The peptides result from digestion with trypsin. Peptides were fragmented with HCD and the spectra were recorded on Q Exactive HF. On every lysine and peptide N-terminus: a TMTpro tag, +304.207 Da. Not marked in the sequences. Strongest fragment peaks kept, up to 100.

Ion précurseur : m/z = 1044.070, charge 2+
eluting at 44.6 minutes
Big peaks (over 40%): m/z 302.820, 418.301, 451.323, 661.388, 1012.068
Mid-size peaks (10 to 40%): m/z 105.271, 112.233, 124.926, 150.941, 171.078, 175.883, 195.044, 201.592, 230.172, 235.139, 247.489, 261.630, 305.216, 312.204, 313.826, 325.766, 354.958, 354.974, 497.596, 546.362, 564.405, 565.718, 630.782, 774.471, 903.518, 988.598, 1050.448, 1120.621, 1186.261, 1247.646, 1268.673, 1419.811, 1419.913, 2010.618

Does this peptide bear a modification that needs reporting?
Modified: yes (oxidation on M9).

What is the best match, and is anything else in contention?
1. IQDLETENM(ox)ELK	99%

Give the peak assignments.
305.216 = tag ion, 418.301 = b1, 451.323 = y1, 546.362 = b2, 564.405 = y2, 661.388 = b3, 774.471 = b4, 903.518 = b5, 1012.068 = p-CH4SO++, 1120.621 = y7-CH4SO, 1247.646 = b8

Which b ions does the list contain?
b1, b2, b3, b4, b5 and b8.

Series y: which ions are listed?
y1 and y2.